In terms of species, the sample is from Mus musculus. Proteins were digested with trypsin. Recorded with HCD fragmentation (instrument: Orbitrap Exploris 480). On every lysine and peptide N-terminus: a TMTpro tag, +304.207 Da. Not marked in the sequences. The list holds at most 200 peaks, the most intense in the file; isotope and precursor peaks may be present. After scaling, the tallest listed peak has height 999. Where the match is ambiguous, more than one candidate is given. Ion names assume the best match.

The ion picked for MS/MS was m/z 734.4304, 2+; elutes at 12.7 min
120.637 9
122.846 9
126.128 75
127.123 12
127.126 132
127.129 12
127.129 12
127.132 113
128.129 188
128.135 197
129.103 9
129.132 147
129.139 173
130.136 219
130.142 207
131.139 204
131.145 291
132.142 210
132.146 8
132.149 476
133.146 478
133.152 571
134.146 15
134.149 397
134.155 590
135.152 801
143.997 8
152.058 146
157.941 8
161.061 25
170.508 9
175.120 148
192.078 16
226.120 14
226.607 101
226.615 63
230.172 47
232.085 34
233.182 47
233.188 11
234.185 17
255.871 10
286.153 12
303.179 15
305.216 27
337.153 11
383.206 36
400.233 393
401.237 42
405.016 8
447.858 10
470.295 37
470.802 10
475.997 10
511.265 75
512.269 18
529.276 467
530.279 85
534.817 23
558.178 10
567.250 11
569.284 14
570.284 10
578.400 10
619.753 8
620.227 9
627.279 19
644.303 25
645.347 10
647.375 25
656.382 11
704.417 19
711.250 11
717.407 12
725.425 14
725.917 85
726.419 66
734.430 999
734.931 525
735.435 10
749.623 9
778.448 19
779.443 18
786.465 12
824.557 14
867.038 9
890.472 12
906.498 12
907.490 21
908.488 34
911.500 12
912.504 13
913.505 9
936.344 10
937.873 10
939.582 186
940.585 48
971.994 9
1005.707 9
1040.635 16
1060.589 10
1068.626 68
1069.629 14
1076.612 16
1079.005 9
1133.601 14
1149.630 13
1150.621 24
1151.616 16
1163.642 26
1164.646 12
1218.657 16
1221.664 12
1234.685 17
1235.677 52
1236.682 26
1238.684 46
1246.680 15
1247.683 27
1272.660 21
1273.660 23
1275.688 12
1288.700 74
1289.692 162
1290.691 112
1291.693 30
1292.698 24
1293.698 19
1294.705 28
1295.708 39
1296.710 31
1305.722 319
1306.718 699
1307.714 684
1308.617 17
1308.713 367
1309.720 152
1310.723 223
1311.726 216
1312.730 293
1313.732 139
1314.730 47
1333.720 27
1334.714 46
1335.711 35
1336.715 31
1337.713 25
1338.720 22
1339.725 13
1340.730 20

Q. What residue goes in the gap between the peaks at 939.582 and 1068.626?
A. A residue mass of 129.043, that of glutamate (E), matches the observed gap of 129.044.

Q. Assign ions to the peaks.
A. 175.120 [y1] | 303.179 [y2] | 400.233 [y3] | 529.276 [y4] | 644.303 [y5] | 1076.612 [y6] | 824.557 [b2] | 939.582 [b3] | 1068.626 [b4] | 534.817 [b4^2] | 647.375 [b6^2] | 286.153 [y2-NH3] | 383.206 [y3-NH3] | 511.265 [y4-H2O] | 627.279 [y5-NH3] | 1040.635 [a4] | 725.425 [precursor-H2O^2] | 725.917 [precursor-NH3^2] | 734.430 [precursor^2] | 305.216 [cleaved tag] | 126.128 [reporter] | 127.123 [reporter] | 127.126 [reporter] | 127.129 [reporter] | 127.129 [reporter] | 127.132 [reporter] | 128.129 [reporter] | 128.135 [reporter] | 129.132 [reporter] | 129.139 [reporter] | 130.136 [reporter] | 130.142 [reporter] | 131.139 [reporter] | 131.145 [reporter] | 132.142 [reporter] | 132.146 [reporter] | 132.149 [reporter] | 133.146 [reporter] | 133.152 [reporter] | 134.146 [reporter] | 134.149 [reporter] | 134.155 [reporter] | 135.152 [reporter] | 401.237 [y3 M+1] | 512.269 [y4-H2O M+1] | 530.279 [y4 M+1] | 726.419 [precursor-NH3^2 M+1] | 734.931 [precursor^2 M+1] | 735.435 [precursor^2 M+2] | 940.585 [b3 M+1] | 1069.629 [b4 M+1]

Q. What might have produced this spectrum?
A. SKDEPQR (0.99)

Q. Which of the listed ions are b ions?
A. b2, b3, b4 and b6.

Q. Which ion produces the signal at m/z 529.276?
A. m/z 529.276 is labelled y4, which refers to the last 4 residues (EPQR), charge 1+.